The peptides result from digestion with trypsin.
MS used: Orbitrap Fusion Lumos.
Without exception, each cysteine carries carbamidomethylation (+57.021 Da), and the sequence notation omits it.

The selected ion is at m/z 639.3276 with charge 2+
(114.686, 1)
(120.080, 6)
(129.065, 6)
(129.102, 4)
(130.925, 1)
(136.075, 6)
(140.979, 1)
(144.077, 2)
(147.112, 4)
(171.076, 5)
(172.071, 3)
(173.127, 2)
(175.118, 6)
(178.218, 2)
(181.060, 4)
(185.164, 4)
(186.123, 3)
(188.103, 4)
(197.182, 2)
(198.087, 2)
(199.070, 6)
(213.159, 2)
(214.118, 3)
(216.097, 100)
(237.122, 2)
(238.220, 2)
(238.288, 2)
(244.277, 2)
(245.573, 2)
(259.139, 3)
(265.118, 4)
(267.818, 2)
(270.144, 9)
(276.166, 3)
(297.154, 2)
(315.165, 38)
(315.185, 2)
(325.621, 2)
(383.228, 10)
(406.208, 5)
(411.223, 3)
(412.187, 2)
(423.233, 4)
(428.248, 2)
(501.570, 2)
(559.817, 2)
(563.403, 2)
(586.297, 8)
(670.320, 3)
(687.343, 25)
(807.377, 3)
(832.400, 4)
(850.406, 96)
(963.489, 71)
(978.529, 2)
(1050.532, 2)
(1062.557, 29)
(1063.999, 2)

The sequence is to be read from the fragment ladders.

In neutral form, the 2+ precursor at m/z 639.3276 has a mass of 1276.641 Da.

y ions: C-terminus first, starting mass water plus a proton (19.018):
y1 175.118: +156.100 = R
y2 276.166: +101.048 = T
y3 423.233: +147.067 = F
y4 586.297: +163.064 = Y
y5 687.343: +101.046 = T
y6 850.406: +163.063 = Y
y7 963.489: +113.083 = L/I
y8 1062.557: +99.068 = V
Subtracting the last y ion from MH+: 215.09 = a gap consistent with N + T, or Q + S

The b ions, taken from the N-terminus, build up from a proton (1.007):
b2 216.097: +215.090 = a gap consistent with N + T, or Q + S
b3 315.165: +99.068 = V
b4 428.248: +113.083 = L/I

Putting the steps together: <gap 215.090>VLYTYFTR. This is not a full sequence. Any L could be I.

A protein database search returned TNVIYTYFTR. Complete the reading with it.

215.090: TN, 215.091 by calculation
The peptide's calculated mass is 1276.645 Da.

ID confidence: high, 99%
Fragment matches:
mz,ion
175.118,y1
276.166,y2
423.233,y3
586.297,y4
687.343,y5
850.406,y6
963.489,y7
1062.557,y8
216.097,b2
315.165,b3
428.248,b4
259.139,y2-NH3
406.208,y3-NH3
670.320,y5-NH3
832.400,y6-H2O
198.087,b2-H2O
199.070,b2-NH3
297.154,b3-H2O
411.223,b4-NH3
188.103,a2
185.164,int(VI-CO)
186.123,int(NV-CO)
213.159,int(VI)
214.118,int(NV)
237.122,int(YT-CO)
265.118,int(YT)
412.187,int(TYF)
120.080,imm. F
136.075,imm. Y